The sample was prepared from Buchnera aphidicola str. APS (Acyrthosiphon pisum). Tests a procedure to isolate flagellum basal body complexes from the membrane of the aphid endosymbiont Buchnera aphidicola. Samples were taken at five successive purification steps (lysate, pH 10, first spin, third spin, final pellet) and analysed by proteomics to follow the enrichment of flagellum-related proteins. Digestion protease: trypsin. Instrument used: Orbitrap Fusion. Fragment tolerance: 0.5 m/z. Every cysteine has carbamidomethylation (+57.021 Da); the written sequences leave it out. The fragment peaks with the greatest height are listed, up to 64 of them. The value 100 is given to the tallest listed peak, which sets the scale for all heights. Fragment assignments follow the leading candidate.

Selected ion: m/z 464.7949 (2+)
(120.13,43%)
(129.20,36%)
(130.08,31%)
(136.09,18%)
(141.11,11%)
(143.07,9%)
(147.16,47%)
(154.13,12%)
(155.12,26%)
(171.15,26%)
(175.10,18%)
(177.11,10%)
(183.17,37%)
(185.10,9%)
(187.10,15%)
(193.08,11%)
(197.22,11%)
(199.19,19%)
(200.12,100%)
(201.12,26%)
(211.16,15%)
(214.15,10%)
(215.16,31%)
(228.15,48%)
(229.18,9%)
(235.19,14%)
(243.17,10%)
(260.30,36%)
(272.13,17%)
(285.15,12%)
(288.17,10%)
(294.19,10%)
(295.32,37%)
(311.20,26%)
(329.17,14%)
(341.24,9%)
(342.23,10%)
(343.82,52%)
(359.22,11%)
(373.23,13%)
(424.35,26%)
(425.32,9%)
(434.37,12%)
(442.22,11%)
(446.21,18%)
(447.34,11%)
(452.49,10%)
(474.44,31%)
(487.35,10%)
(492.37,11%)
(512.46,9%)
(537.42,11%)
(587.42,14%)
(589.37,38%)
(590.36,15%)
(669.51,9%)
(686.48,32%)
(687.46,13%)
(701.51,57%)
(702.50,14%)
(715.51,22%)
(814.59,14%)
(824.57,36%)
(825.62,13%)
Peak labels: 147.16 = y1 | 260.30 = y2 | 373.23 = y3 | 474.44 = y4 | 587.42 = y5 | 701.51 = y6 | 814.59 = y7 | 228.15 = b2 | 342.23 = b3 | 669.51 = b6 | 129.20 = y1-H2O | 243.17 = y2-NH3 | 211.16 = b2-NH3 | 200.12 = a2 | 702.50 = y6 M+1
Candidates, best first:
1. NLNITIIK - 0.99
Precursor mass error: -0.1 ppm
Intensity explained: 34%
Bonds covered: 7 of 7
Residues whose order the peaks leave open: none